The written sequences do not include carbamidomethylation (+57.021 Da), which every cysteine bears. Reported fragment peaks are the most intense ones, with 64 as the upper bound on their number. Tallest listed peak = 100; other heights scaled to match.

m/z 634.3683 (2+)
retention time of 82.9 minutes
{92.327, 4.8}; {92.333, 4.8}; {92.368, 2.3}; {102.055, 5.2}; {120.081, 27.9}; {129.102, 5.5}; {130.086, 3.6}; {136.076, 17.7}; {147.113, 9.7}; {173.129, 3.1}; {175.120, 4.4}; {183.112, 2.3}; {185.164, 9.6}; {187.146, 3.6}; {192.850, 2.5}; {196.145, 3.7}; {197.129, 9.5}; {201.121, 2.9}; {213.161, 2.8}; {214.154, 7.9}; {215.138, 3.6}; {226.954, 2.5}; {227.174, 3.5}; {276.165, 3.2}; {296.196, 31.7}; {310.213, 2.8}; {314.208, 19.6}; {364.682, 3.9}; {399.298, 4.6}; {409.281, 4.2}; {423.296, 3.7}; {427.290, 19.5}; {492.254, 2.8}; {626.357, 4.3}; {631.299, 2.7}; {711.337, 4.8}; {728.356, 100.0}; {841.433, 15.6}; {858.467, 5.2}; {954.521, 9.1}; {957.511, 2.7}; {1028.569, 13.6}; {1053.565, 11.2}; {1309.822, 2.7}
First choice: LTVLIPPEETR
Reliability: confident
Modified residues: none | Formula: C57H98N14O18 | Calculated monoisotopic mass: 1266.7184 Da | Precursor error: +2.9 ppm | Explained intensity: 66% | Bonds covered: 7 of 10 | From protein: Kin of IRRE-like protein 1 (Kirrel1, Q80W68) | Residues: 146-156 | Precursor neutral mass: 1266.722 Da
Matched peaks: 102.055 E immonium, 173.129 internal TV-CO, 175.120 y1, 183.112 internal TV-H2O, 185.164 internal VL-CO, 187.146 a2, 197.129 b2-H2O, 201.121 internal TV, 213.161 internal VL, 215.138 b2, 227.174 internal LI, 276.165 y2, 296.196 b3-H2O, 314.208 b3, 364.682 y6^2+, 399.298 a4, 409.281 b4-H2O, 423.296 internal VLIP, 427.290 b4, 631.299 y5, 711.337 y6-NH3, 728.356 y6, 841.433 y7, 954.521 y8

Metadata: Derived from Mus musculus. Recorded for this sample: strain: LLCsr; tumor type: lung cancer; extract: membrane-enriched fraction. Digest: trypsin. The instrument was Q Exactive, and the fragmentation method was HCD.